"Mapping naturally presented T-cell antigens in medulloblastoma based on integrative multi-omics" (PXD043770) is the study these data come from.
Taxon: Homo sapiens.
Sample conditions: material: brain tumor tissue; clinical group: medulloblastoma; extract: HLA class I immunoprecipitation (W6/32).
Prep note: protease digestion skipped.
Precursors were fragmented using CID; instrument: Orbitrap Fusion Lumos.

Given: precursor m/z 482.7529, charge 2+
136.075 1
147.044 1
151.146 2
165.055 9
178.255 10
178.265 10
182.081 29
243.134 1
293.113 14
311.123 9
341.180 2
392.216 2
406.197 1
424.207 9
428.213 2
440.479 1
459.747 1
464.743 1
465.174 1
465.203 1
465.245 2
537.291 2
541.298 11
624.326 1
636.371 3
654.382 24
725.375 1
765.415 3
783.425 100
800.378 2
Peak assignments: 182.08 -> y_1; 311.12 -> y_2; 424.21 -> y_3; 537.29 -> y_4; 624.33 -> y_5; 725.38 -> y_6; 341.18 -> b_4; 428.21 -> b_5; 541.30 -> b_6; 654.38 -> b_7; 783.43 -> b_8; 293.11 -> y_2-H2O; 406.20 -> y_3-H2O; 636.37 -> b_7-H2O; 765.42 -> b_8-H2O; 243.13 -> int LE; 136.08 -> immonium Y
Putative IDs:
1. APATSILEY [0.99]
Modifications: none
Elemental formula: C44H69N9O15
Monoisotopic mass: 963.4913 Da
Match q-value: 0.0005
Measured neutral mass: 963.491 Da